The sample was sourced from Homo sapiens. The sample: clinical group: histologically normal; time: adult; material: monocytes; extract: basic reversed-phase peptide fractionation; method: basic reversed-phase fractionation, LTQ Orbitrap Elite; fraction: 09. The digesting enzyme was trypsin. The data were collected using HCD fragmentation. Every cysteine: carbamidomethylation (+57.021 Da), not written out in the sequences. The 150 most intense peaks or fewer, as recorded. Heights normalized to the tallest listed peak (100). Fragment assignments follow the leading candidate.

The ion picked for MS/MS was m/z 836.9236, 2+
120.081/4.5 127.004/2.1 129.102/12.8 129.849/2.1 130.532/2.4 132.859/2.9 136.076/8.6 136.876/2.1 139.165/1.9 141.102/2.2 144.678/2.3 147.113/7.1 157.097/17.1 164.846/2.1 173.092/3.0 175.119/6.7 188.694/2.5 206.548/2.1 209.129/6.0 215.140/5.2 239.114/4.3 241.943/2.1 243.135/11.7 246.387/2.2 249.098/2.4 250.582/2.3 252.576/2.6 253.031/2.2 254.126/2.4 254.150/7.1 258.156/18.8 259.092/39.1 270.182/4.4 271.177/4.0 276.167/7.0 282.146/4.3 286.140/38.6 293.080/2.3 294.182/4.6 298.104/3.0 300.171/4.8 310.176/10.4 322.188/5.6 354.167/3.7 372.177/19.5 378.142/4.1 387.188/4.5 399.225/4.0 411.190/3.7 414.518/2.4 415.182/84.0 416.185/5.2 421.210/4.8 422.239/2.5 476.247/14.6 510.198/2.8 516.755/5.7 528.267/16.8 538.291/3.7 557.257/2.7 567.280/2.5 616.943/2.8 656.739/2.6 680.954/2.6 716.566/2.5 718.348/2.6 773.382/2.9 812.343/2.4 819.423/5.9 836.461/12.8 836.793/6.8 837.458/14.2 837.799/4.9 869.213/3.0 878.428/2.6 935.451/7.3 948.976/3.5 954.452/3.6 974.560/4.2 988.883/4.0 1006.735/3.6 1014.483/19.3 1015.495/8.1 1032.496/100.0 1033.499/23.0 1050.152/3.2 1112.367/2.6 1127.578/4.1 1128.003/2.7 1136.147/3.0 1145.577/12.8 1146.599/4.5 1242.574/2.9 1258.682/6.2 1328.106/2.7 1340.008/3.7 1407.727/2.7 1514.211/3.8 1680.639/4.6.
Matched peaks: a1 (129.102) | b1 (157.097) | y1 (175.119) | internal EL-CO (215.140) | internal EL (243.135) | y2-H2O (258.156) | internal EE (259.092) | y2 (276.167) | b2 (286.140) | internal EEL-H2O (354.167) | internal EEL (372.177) | a3 (387.188) | b3 (415.182) | b3 isotope (416.185) | y4 (476.247) | y10 2+ (516.755) | b4 (528.267) | internal PGSSID (557.257) | y7-H2O (773.382) | y8 (878.428) | y9 (935.451) | y10-H2O (1014.483) | y10-H2O isotope (1015.495) | y10 (1032.496) | y10 isotope (1033.499) | y11-H2O (1127.578) | y11 (1145.577)
Interpretation: [+43.0058]-IEELLPGSSIDAETR
Assignment confidence: firm
Mods: carbamylation on the N-terminus | Elemental formula: C70H117N19O28 | Monoisotopic mass: 1671.8315 Da | Precursor mass error: +0.7 ppm | Source protein: Serpin B9 (SERPINB9, P50453) | Residues: 144-158 | Precursor neutral mass: 1671.833 Da